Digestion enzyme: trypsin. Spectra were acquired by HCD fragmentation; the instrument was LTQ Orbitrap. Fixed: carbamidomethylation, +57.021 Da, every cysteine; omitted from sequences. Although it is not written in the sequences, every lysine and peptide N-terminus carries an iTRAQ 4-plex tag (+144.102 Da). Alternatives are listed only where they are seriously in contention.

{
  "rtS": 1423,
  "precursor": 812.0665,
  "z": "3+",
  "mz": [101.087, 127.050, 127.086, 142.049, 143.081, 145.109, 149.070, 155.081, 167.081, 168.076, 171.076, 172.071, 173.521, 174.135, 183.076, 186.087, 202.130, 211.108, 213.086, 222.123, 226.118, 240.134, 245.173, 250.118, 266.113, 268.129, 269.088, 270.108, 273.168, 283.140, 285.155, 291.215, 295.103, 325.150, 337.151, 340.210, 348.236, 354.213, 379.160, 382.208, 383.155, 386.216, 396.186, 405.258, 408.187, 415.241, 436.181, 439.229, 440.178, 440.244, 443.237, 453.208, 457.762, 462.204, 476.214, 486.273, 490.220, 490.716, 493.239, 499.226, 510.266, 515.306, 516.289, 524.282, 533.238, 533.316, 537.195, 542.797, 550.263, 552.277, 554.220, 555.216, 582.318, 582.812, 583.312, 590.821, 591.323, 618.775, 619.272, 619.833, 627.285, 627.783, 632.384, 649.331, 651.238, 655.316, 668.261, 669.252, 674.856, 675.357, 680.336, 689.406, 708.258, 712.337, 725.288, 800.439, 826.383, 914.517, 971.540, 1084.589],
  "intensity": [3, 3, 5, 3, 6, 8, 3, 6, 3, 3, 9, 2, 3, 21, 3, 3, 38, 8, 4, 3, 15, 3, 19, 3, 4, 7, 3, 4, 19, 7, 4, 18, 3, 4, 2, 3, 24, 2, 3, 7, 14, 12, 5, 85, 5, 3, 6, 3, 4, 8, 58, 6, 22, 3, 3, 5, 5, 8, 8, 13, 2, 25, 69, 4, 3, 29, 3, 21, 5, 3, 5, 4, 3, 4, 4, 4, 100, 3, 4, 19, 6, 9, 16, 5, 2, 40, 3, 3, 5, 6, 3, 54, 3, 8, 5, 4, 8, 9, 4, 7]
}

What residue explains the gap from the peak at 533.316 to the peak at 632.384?
The gap comes to 99.068. The residue that fits is valine (V), residue mass 99.068.

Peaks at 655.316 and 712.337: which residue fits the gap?
For a gap of 57.021, the match is glycine (G), with residue mass 57.021.

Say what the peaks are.
127.086 -> int GP-CO, 143.081 -> int P[+15.9949]G-CO, 145.109 -> cleaved tag, 155.081 -> int GP, 171.076 -> int P[+15.9949]G, 172.071 -> int GN, 174.135 -> a1, 186.087 -> int QG, 202.130 -> b1, 211.108 -> int PP[+15.9949], 213.086 -> int PD, 226.118 -> int PQ, 245.173 -> a2, 268.129 -> int P[+15.9949]GP, 270.108 -> int GPD, 273.168 -> b2, 283.140 -> int QGP, 285.155 -> int QGV, 291.215 -> y1, 325.150 -> int GPP[+15.9949]G, 348.236 -> y2, 382.208 -> int PQGV, 383.155 -> int P[+15.9949]GPD, 386.216 -> b3, 396.186 -> int QGPP[+15.9949], 405.258 -> y3, 415.241 -> a4, 440.178 -> int P[+15.9949]GPDG, 443.237 -> b4, 453.208 -> int P[+15.9949]GPQG, 457.762 -> y8^2, 486.273 -> y9^2, 493.239 -> int PP[+15.9949]GPQ, 510.266 -> int PQGVQ, 515.306 -> y4-H2O, 516.289 -> y4-NH3, 533.316 -> y4, 542.797 -> y10^2, 550.263 -> int PP[+15.9949]GPQG, 552.277 -> int P[+15.9949]GPQGV, 554.220 -> int P[+15.9949]GPDGN, 555.216 -> int PDGNNG, 582.812 -> y11-NH3^2, 583.312 -> y11-NH3^2 13C, 591.323 -> y11^2, 619.833 -> y12^2, 632.384 -> y5, 655.316 -> b6, 689.406 -> y6, 712.337 -> b7, 800.439 -> y7-NH3, 826.383 -> b8, 914.517 -> y8, 971.540 -> y9, 1084.589 -> y10

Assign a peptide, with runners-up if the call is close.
{"GAP[+15.9949]GPDGNNGAQGPP[+15.9949]GPQGVQGGK": 0.90}

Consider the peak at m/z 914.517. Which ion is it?
It is y8 at m/z 914.517: the last 8 residues (PQGVQGGK), charge 1+.

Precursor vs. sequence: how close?
A theoretical m/z of 812.0698 puts the error at -4.1 ppm.

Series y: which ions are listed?
y1, y2, y3, y4, y5, y6, y8, y9, y10, y11 and y12.